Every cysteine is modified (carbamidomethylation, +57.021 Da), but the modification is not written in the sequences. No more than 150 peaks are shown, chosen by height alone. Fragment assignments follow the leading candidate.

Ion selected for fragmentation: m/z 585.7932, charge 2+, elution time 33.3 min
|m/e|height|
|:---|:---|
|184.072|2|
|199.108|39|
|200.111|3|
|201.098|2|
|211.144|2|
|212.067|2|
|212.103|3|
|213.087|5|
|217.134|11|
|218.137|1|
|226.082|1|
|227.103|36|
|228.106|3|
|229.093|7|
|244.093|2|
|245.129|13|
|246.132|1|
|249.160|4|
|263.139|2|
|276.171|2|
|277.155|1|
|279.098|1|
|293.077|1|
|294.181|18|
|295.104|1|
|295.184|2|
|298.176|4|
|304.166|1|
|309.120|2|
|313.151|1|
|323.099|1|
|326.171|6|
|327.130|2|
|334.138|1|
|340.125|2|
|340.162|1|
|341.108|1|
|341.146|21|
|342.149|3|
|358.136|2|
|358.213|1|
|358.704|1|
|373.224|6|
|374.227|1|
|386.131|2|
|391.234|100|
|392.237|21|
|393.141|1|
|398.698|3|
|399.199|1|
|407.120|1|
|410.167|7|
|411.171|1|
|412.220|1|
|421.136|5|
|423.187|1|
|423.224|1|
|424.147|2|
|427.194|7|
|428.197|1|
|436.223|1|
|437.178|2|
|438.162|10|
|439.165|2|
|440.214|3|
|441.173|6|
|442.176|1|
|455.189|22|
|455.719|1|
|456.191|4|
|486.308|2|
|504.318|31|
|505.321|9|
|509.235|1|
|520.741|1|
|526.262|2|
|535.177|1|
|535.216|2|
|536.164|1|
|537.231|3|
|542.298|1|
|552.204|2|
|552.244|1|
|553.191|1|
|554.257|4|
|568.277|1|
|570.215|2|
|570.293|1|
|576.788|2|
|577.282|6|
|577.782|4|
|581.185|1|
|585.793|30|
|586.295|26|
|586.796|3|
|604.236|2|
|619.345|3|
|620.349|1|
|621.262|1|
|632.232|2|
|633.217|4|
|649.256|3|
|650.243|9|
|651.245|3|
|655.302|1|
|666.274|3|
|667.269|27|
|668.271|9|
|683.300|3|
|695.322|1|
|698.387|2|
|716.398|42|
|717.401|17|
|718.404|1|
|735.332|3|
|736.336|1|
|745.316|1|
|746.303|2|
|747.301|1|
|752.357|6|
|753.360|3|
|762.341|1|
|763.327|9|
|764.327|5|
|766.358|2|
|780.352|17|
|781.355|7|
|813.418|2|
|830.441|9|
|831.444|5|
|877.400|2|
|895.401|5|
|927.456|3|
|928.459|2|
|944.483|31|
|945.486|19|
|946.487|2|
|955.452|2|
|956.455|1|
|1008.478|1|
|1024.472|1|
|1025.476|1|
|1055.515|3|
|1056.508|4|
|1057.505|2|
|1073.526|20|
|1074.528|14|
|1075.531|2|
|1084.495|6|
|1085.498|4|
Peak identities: a2 = 199.108, a2 M+1 = 200.111, internal-NN-CO = 201.098, internal-IP = 211.144, internal-NP = 212.103, internal-PD = 213.087, internal-PF-CO = 217.134, internal-PF-CO M+1 = 218.137, internal-EN-H2O = 226.082, b2 = 227.103, b2 M+1 = 228.106, internal-NN = 229.093, internal-EN = 244.093, internal-PF = 245.129, internal-PF M+1 = 246.132, y2-H2O = 276.171, y2-NH3 = 277.155, y2 = 294.181, y2 M+1 = 295.184, a3 = 313.151, internal-PDI = 326.171, internal-NPD = 327.130, internal-ENN-H2O = 340.125, b3 = 341.146, b3 M+1 = 342.149, internal-ENN = 358.136, internal-IPF = 358.213, y6++ = 358.704, y3-H2O = 373.224, y3-H2O M+1 = 374.227, y3 = 391.234, y3 M+1 = 392.237, internal-PDIP = 423.224, a4 = 427.194, a4 M+1 = 428.197, b4-H2O = 437.178, b4-NH3 = 438.162, b4-NH3 M+1 = 439.165, internal-NPDI = 440.214, internal-NNPD = 441.173, internal-NNPD M+1 = 442.176, b4 = 455.189, b4 M+1 = 456.191, y4-H2O = 486.308, y4 = 504.318, y4 M+1 = 505.321, b5-NH3 = 535.216, b5 = 552.244, internal-PDIPF = 570.293, p-H2O++ = 576.788, p-NH3++ = 577.282, p-NH3++ M+1 = 577.782, p++ = 585.793, p++ M+1 = 586.295, p++ M+2 = 586.796, y5 = 619.345, y5 M+1 = 620.349, b6-H2O = 649.256, b6-NH3 = 650.243, b6-NH3 M+1 = 651.245, b6 = 667.269, b6 M+1 = 668.271, y6-H2O = 698.387, y6 = 716.398, y6 M+1 = 717.401, y6 M+2 = 718.404, a7 = 752.357, a7 M+1 = 753.360, b7-H2O = 762.341, b7-NH3 = 763.327, b7-NH3 M+1 = 764.327, b7 = 780.352, b7 M+1 = 781.355, y7-NH3 = 813.418, y7 = 830.441, y7 M+1 = 831.444, b8 = 877.400, y8-NH3 = 927.456, y8-NH3 M+1 = 928.459, y8 = 944.483, y8 M+1 = 945.486, y8 M+2 = 946.487, b9 = 1024.472, b9 M+1 = 1025.476, y9-H2O = 1055.515, y9-NH3 = 1056.508, y9-NH3 M+1 = 1057.505, y9 = 1073.526, y9 M+1 = 1074.528, y9 M+2 = 1075.531
Shortlist:
* PENNPDIPFK, 99%
Mods: none; Theoretical neutral mass: 1169.5717 Da; Mass error: +0.1 ppm; Explained intensity: 87%; Bond coverage: 9 of 9; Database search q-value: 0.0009; Source protein: Uncharacterized protein (CTHT_0052320, G0SDM6); Species: Chaetomium thermophilum; Neutral mass: 1169.572 Da; Specificity: one end was not made by the enzyme

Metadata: Source species: Thermochaetoides thermophila. The sample: material: purified mitochondrial complex I. Digestion was done with trypsin. Data were collected with HCD fragmentation on Orbitrap Fusion Lumos.